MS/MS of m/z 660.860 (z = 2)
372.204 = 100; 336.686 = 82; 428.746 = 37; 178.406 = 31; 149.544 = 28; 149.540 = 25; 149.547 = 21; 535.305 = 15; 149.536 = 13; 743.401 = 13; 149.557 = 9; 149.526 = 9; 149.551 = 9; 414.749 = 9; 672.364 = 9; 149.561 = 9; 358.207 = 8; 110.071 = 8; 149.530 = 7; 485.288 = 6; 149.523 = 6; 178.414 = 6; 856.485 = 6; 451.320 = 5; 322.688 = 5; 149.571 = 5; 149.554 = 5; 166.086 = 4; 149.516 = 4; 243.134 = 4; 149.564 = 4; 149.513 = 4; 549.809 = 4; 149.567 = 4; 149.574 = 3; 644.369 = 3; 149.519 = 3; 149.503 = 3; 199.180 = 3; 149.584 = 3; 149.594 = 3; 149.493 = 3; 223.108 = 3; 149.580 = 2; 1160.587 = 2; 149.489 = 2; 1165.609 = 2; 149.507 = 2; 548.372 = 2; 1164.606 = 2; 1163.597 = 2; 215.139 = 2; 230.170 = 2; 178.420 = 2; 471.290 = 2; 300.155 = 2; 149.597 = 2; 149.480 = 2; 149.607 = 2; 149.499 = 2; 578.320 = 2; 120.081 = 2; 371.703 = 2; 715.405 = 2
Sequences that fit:
#1 [TMTpro]-TEHALLEGF	confident
Monoisotopic mass: 1319.7046 Da
Share of listed intensity explained: 37%
Protein: Vacuolar protein sorting-associated protein 33B (VPS33B, Q9H267)
Species: Homo sapiens
Peptide ends: one end was not made by the enzyme
Stretches of unproven order: T1-E2
Marked peaks: y1 (166.09); y2 (223.11); y5 (578.32); b2 (535.31); b3 (672.36); b4 (743.40); b4++ (372.20); b5 (856.49); b5++ (428.75); b6++ (485.29); b7++ (549.81); a3 (644.37); a4 (715.41); int LEG (300.16); imm H (110.07); imm F (120.08)

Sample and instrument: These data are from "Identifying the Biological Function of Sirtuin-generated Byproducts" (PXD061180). The sample was taken from Homo sapiens. Sample conditions: strain: HCT116; material: cell lysate; extract: soluble fraction after 48-58 °C heat gradient; multiplexed treatments: water control, O-acetyl-ADP-ribose, ADP-ribose, nicotinamide, NAD, AMP (1 mM each). The protease here was trypsin. Spectra from Orbitrap Fusion Lumos, fragmentation method HCD.